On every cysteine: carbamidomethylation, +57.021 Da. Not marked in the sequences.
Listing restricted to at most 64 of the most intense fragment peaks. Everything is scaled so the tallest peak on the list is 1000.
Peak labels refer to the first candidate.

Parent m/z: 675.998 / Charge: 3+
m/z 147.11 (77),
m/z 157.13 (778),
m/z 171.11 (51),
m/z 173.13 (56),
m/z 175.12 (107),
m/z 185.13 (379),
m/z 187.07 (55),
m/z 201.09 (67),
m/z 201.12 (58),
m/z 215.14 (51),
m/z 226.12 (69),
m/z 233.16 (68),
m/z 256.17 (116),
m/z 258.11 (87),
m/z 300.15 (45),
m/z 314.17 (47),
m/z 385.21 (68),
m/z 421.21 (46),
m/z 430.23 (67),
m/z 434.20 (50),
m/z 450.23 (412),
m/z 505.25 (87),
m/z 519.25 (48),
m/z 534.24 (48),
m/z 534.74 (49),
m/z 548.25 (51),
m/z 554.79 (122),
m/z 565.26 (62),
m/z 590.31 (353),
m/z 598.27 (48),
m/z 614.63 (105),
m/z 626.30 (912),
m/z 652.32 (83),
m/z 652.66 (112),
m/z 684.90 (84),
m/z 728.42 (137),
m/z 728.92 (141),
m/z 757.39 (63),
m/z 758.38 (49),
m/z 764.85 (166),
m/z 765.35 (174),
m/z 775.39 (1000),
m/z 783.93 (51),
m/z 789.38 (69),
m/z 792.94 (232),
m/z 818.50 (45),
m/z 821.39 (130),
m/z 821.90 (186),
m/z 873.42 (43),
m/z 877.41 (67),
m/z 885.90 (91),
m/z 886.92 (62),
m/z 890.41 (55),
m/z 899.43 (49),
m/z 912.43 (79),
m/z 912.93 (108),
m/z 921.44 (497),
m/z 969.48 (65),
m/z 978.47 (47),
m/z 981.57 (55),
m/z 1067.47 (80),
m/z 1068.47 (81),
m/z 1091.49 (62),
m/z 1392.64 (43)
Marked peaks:
  175.12 y1
  450.23 y4
  565.26 y5
  775.39 y7
  598.27 y11^2
  764.85 y14^2
  821.39 y15^2
  921.44 y17^2
  614.63 y17^3
  652.32 y18^3
  185.13 b2
  256.17 b3
  385.21 b4
  757.39 y7-H2O
  912.43 y17-H2O^2
  912.93 y17-NH3^2
  157.13 a2
  171.11 LG internal
  201.09 AE internal
  300.15 ELG internal
  314.17 IAE internal
  652.66 y18^3 M+1
  765.35 y14^2 M+1
  821.90 y15^2 M+1
Hits:
1) AIAELGIYPAVDPLDSTSR and a calcium ion in place of two protons (+37.947 Da), position not fixed by the fragments - 90%
Protein's organism: Mus musculus

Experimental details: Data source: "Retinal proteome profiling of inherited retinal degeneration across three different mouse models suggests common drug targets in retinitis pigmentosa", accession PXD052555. Sample organism: Mus musculus. For digestion, trypsin was used. Instrument: Q Exactive, HCD.